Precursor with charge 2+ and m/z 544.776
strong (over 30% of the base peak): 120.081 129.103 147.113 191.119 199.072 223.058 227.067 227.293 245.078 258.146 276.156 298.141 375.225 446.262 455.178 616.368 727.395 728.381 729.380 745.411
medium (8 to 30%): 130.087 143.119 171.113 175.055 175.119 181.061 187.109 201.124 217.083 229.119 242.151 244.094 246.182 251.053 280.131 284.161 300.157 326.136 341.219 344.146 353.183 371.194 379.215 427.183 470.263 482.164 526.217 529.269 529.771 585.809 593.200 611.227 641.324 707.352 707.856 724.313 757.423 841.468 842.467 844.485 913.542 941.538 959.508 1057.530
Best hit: EDVEAVAVEK, very high, 99%
Elemental formula: C46H77N11O19 | Monoisotopic mass: 1087.5397 Da | Intensity explained: 55% | Backbone bonds with an ion: 8 of 9 | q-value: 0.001 | Neutral mass: 1087.537 Da | Residues the ladder does not order: A5-V6
Matched peaks: 129.103 = y1-H2O | 130.087 = y1-NH3 | 143.119 = int AV-CO | 147.113 = y1 | 171.113 = int AV | 201.124 = int VE-CO | 217.083 = a2 | 227.067 = b2-H2O | 229.119 = int VE | 242.151 = int AVA | 245.078 = b2 | 258.146 = y2-H2O | 276.156 = y2 | 300.157 = int VEA | 326.136 = b3-H2O | 341.219 = int AVAV | 344.146 = b3 | 371.194 = int EAVA | 375.225 = y3 | 446.262 = y4 | 455.178 = b4-H2O | 526.217 = b5-H2O | 616.368 = y6 | 727.395 = y7-H2O | 728.381 = y7-NH3 | 745.411 = y7 | 844.485 = y8 | 959.508 = y9

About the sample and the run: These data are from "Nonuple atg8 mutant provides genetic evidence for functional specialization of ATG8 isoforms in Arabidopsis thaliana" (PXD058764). The biological material was derived from Arabidopsis thaliana. The sample: strain: Col-0; material: seedlings, 7-day-old; extract: streptavidin pull-down of biotinylated proteins, on-bead trypsin digest. Enzyme used for proteolysis: trypsin. Note that the data were acquired on Orbitrap Exploris 480 with HCD fragmentation.